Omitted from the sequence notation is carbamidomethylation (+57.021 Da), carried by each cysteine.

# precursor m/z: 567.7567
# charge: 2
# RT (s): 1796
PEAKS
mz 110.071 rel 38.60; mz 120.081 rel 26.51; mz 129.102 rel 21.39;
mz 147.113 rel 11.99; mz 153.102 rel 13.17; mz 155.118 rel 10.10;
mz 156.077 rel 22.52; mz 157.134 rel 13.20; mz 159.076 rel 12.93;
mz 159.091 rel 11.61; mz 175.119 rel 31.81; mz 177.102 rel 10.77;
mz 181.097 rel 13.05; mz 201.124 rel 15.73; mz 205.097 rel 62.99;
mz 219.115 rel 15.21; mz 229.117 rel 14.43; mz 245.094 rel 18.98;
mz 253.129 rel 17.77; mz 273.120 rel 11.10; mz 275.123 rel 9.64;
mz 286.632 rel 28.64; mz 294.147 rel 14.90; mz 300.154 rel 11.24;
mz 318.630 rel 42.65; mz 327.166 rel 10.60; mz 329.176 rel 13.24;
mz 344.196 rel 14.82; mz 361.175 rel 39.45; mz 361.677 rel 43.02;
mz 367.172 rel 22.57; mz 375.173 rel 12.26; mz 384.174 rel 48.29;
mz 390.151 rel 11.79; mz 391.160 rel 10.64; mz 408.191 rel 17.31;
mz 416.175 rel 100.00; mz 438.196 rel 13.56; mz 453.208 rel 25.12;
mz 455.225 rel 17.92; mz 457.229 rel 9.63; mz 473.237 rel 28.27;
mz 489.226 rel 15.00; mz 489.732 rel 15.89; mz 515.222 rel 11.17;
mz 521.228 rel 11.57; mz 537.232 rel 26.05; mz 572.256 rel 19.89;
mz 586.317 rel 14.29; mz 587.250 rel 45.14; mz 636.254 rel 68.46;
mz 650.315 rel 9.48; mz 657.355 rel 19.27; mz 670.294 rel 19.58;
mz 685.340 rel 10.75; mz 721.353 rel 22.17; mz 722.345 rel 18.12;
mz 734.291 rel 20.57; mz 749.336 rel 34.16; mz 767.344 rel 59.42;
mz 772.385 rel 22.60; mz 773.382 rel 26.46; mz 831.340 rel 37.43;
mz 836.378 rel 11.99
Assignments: y1+ +H 156.077; y2+ +P 253.129; y4+ +GG 367.172; y7+ +M(+15.99)GY 734.291; y8+ +P 831.340; y8++ 416.175; b2+ +FG 205.097; y7-CH4SO+ 670.294; y8-CH4SO+ 767.344; y8-CH4SO++ 384.174; a2+ 177.102; Imm-H 110.071; Imm-F 120.081
Best hit: FGVPM(+15.99)GYGGPH, 0.99
Modified residues: oxidation on M5
Formula: C52H71N13O14S
Calculated monoisotopic mass: 1133.4964 Da
Mass error: +2.1 ppm
Intensity explained: 33%
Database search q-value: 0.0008
Termini: one end was not made by the enzyme
Order not shown by the fragments: F1-G2, M5-Y7

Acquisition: The peptides come from proteins digested with trypsin. Instrument = Q Exactive; fragmentation = HCD.